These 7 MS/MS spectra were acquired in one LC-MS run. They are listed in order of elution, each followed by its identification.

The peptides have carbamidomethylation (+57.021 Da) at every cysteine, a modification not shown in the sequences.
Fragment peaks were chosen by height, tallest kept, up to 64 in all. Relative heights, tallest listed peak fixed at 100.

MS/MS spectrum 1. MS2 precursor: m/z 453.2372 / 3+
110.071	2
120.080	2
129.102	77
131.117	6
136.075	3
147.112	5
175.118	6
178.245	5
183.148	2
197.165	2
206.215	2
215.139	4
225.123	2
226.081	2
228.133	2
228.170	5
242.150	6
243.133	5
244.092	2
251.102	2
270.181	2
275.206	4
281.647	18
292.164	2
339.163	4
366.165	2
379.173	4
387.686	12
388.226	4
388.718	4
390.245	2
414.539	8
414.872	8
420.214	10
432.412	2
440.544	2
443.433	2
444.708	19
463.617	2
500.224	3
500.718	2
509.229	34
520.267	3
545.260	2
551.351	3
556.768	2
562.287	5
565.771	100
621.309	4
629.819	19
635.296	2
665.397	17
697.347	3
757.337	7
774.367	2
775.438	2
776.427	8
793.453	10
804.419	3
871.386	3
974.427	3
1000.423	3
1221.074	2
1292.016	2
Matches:
  VKIENPDACRR (confidence 99%)
Annotation: 175.118 y1, 215.139 int. IE-CO, 225.123 int. IE-H2O, 226.081 int. EN-H2O, 228.170 b2, 243.133 int. IE, 244.092 int. EN, 281.647 y4++, 339.163 y5++, 379.173 y6-NH3++, 387.686 y6++, 420.214 y10+++, 444.708 y7++, 500.224 y8-H2O++, 500.718 y8-NH3++, 509.229 y8++, 545.260 y4-NH3, 556.768 y9-H2O++, 562.287 y4, 565.771 y9++, 621.309 y10-NH3++, 629.819 y10++, 757.337 y6-NH3, 774.367 y6, 871.386 y7-NH3, 1000.423 y8-NH3

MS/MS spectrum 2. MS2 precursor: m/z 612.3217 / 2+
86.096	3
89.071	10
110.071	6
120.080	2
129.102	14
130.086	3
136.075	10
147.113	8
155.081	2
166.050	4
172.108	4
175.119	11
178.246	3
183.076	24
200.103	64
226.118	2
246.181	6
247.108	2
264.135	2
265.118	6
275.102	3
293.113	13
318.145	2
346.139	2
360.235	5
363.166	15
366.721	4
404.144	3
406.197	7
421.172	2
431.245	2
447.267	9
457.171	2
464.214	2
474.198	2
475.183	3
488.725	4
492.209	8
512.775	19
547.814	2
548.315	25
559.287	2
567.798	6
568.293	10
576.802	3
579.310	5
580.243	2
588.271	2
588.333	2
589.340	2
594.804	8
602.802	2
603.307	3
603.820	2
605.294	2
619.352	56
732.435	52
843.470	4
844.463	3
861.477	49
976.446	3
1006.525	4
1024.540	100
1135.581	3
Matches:
  AQYELATSGKR (confidence 99%)
Annotation: 86.096 Imm-L/I, 136.075 Imm-Y, 172.108 a2, 175.119 y1, 183.076 b2-NH3, 200.103 b2, 265.118 int. YE-CO, 275.102 int. YE-H2O, 293.113 int. YE, 346.139 b3-NH3, 360.235 y3, 363.166 b3, 366.721 y7++, 406.197 int. YEL, 421.172 int. QYE, 431.245 y8++, 447.267 y4, 464.214 a4, 474.198 b4-H2O, 475.183 b4-NH3, 492.209 b4, 512.775 y9++, 548.315 y5, 567.798 y10-H2O++, 568.293 y10-NH3++, 576.802 y10++, 588.271 b5-NH3, 605.294 b5, 619.352 y6, 732.435 y7, 843.470 y8-H2O, 861.477 y8, 1006.525 y9-H2O, 1024.540 y9, 1135.581 y10-NH3

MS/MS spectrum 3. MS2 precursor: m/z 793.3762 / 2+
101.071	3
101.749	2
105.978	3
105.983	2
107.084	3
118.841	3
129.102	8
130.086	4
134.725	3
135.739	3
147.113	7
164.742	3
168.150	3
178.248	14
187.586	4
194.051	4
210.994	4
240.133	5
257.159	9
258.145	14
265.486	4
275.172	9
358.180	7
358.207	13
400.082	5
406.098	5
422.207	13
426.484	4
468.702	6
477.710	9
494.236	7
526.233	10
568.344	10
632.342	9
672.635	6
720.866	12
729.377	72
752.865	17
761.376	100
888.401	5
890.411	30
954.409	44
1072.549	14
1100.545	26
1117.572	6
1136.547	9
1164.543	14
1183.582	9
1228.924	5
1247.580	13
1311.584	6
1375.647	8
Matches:
  RGQSM[+15.9949]YTNPLM[+15.9949]QK (confidence 90%)
Annotation: 101.071 Imm-Q, 129.102 y1-H2O, 130.086 y1-NH3, 147.113 y1, 257.159 y2-H2O, 258.145 y2-NH3, 275.172 y2, 358.180 int. PLM[+15.9949], 358.207 y3-CH4SO, 422.207 y3, 468.702 b8-H2O++, 477.710 b8++, 526.233 b9++, 568.344 y5-CH4SO, 632.342 y5, 761.376 precursor-CH4SO++, 890.411 b8-CH4SO, 954.409 b8, 1100.545 b10-CH4SO, 1136.547 a10, 1164.543 b10, 1247.580 b11-CH4SO, 1311.584 b11, 1375.647 b12-CH4SO

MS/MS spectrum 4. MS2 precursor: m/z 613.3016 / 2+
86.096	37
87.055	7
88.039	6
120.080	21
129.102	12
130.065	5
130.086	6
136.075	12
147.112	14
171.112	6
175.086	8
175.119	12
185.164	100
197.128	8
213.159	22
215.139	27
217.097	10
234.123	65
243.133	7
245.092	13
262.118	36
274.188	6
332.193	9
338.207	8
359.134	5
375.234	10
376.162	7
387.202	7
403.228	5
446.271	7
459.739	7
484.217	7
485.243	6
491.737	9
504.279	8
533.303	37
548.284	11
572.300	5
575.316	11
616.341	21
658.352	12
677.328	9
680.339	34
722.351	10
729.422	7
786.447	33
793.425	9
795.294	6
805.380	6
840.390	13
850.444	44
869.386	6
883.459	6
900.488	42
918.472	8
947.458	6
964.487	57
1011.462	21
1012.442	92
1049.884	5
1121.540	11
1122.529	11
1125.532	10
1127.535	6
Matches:
  NFNGLM[+15.9949]SATVR (confidence 99%)
Annotation: 86.096 Imm-L/I, 87.055 a1, 120.080 Imm-F, 175.119 y1, 234.123 a2, 245.092 b2-NH3, 262.118 b2, 274.188 y2, 359.134 b3-NH3, 375.234 y3, 376.162 b3, 446.271 y4, 533.303 y5, 616.341 y6-CH4SO, 680.339 y6, 729.422 y7-CH4SO, 786.447 y8-CH4SO, 793.425 y7, 850.444 y8, 900.488 y9-CH4SO, 947.458 y9-NH3, 964.487 y9
Looks chimeric with: VIGDYEMQAAK (2+), giving 147.112 y1, 213.159 b2, 548.284 y5, 677.328 y6, 840.390 y7, 1012.442 y9

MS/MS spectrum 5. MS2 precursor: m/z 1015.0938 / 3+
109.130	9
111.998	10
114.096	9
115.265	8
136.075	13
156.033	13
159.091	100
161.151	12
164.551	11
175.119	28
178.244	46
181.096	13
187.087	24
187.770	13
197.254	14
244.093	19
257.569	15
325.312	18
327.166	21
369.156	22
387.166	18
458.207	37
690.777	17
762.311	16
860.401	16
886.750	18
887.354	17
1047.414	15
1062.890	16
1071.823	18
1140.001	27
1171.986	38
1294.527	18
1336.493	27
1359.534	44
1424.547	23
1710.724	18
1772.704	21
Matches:
  EAWANEPTQMISYVSCHDDM[+15.9949]CLVDR (confidence 90%)
Annotation: 136.075 Imm-Y, 159.091 Imm-W, 175.119 y1, 327.166 int. PTQ, 369.156 b3-H2O, 387.166 b3, 458.207 b4, 1140.001 y19-CH4SO++, 1171.986 y19++, 1336.493 y10, 1359.534 y11-CH4SO, 1772.704 y14

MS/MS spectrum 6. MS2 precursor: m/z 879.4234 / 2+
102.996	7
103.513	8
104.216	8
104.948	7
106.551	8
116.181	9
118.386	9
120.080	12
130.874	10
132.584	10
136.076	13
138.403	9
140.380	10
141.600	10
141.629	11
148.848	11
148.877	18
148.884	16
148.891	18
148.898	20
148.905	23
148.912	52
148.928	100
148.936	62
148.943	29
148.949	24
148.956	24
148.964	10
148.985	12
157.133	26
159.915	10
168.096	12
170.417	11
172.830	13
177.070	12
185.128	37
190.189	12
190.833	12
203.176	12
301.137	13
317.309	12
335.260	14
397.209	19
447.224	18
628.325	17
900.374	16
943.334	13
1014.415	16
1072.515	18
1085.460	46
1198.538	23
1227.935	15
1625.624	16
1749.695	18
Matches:
  ALLDFIANEENMSYK (confidence 90%)
Annotation: 120.080 Imm-F, 136.076 Imm-Y, 157.133 a2, 185.128 b2, 397.209 y3, 447.224 int. DFIA, 900.374 y7, 1014.415 y8, 1085.460 y9, 1198.538 y10

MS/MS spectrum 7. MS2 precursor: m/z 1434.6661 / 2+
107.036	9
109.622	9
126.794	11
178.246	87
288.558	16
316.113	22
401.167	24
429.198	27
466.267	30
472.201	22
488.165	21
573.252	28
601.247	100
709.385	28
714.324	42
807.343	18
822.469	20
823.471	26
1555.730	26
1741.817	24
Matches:
  DGIDAEIVADEWCNTLEDIKDFTAK (confidence 90%)
Annotation: 316.113 int. DAE, 401.167 b4, 429.198 int. IDAE, 466.267 y4, 472.201 b5, 573.252 a6, 601.247 b6, 709.385 y6, 714.324 b7, 822.469 y7

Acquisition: The sample under study is from Prevotella intermedia ATCC 25611 = DSM 20706. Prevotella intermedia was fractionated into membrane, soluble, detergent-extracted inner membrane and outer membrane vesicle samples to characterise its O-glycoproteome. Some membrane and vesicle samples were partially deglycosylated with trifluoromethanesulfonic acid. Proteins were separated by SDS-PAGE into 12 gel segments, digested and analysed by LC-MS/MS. Sample conditions: strain: ATCC 25611. enzyme=trypsin. Analysis was carried out on Orbitrap Fusion Lumos.